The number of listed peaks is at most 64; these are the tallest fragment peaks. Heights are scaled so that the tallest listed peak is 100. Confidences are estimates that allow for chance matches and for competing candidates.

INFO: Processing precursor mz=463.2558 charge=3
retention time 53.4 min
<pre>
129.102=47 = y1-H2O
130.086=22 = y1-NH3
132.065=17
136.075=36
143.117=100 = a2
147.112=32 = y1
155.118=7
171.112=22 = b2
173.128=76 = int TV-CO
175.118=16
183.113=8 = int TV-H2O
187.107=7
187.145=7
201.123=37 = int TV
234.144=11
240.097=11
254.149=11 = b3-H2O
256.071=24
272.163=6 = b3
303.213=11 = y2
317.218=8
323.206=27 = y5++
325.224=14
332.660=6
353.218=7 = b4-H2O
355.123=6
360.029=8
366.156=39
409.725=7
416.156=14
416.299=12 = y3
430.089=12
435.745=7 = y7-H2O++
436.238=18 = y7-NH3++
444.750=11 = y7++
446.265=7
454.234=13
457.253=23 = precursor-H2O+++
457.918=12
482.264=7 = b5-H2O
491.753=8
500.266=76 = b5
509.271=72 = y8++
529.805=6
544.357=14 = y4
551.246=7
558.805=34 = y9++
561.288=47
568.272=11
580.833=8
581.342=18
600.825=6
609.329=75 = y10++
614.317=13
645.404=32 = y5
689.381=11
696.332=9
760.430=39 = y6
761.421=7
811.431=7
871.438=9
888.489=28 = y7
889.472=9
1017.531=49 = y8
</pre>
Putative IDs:
- GLTVEQDTQLRK [0.99]
Elemental formula: C58H102N18O21; Calculated monoisotopic mass: 1386.7467 Da; Share of listed intensity explained: 66%; Bonds covered: 10 of 11; Precursor neutral mass: 1386.746 Da

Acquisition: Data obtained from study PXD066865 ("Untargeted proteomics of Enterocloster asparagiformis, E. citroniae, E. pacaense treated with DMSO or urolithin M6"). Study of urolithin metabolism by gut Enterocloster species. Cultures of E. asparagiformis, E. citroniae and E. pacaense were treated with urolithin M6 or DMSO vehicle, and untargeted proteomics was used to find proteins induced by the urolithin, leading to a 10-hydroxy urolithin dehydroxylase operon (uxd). Sample details: material: cell lysate; treatment: vehicle (DMSO); time: 4 h. Proteolysis: trypsin. MS/MS acquired on Orbitrap Fusion.